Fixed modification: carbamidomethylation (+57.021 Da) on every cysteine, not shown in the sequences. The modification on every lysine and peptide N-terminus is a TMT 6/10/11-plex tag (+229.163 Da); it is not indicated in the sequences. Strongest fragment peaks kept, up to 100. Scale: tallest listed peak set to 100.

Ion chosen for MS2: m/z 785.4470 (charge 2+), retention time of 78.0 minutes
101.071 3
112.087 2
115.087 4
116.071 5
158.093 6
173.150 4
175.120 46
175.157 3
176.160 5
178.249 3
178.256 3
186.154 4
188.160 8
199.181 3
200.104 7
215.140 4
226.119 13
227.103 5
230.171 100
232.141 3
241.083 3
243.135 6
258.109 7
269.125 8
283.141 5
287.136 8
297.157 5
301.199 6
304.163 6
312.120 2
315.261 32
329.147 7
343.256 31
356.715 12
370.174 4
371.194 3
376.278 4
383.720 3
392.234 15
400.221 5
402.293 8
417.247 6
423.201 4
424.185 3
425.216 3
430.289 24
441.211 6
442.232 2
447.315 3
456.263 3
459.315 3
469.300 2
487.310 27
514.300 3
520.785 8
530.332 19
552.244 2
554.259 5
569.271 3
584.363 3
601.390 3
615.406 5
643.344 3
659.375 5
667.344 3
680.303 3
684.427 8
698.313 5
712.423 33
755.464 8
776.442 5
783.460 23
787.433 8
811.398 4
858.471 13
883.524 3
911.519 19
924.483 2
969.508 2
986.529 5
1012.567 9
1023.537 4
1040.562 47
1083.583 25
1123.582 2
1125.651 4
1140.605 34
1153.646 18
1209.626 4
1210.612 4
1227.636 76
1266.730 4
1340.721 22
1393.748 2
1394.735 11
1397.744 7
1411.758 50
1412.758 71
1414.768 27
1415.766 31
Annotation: 175.120 y1 +R, 304.163 y2 +E, 417.247 y3 +I, 530.332 y4 +I, 659.375 y5 +E, 787.433 y6 +Q, 858.471 y7 +A, 986.529 y8 +Q, 1083.583 y9 +P, 1140.605 y10 +G, 1227.636 y11 +S, 343.256 b1 +L, 430.289 b2 +S, 487.310 b3 +G, 584.363 b4 +P, 712.423 b5 +Q, 783.460 b6 +A, 911.519 b7 +Q, 1040.562 b8 +E, 1153.646 b9 +I, 1266.730 b10 +I, 158.093 y1-NH3, 287.136 y2-NH3, 400.221 y3-NH3, 969.508 y8-NH3, 1123.582 y10-NH3, 1209.626 y11-H2O, 1210.612 y11-NH3, 469.300 b3-H2O, 1023.537 b8-NH3, 315.261 a1, 402.293 a2, 459.315 a3, 684.427 a5, 755.464 a6, 883.524 a7, 1012.567 a8, 1125.651 a9, 776.442 p-H2O++, 200.104 int(QA), 215.140 int(EI-CO), 226.119 int(PQ), 243.135 int(EI), 258.109 int(QE), 283.141 int(GPQ), 297.157 int(PQA), 329.147 int(AQE), 370.174 int(SGPQ), 371.194 int(QEI), 425.216 int(PQAQ), 442.232 int(AQEI), 554.259 int(PQAQE), 667.344 int(PQAQEI), 101.071 imm(Q), 112.087 imm(R-NH3), 230.171 whole tag
Matches: {"LSGPQAQEIIER": "99%"}
Calculated monoisotopic mass: 1568.8725 Da; Error: +4.4 ppm; Intensity explained: 67%; Source protein: tRNA modification GTPase MnmE (mnmE, Q24M98); Protein positions: 22-33; Precursor neutral mass: 1568.879 Da

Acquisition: The sample derives from Desulfitobacterium hafniense DCB-2. Sample conditions: strain: DCB-2; material: cells; extract: OFF-Gel peptide fraction; fraction: 02. Protease used: trypsin. Data were collected with HCD fragmentation on Orbitrap Fusion Lumos.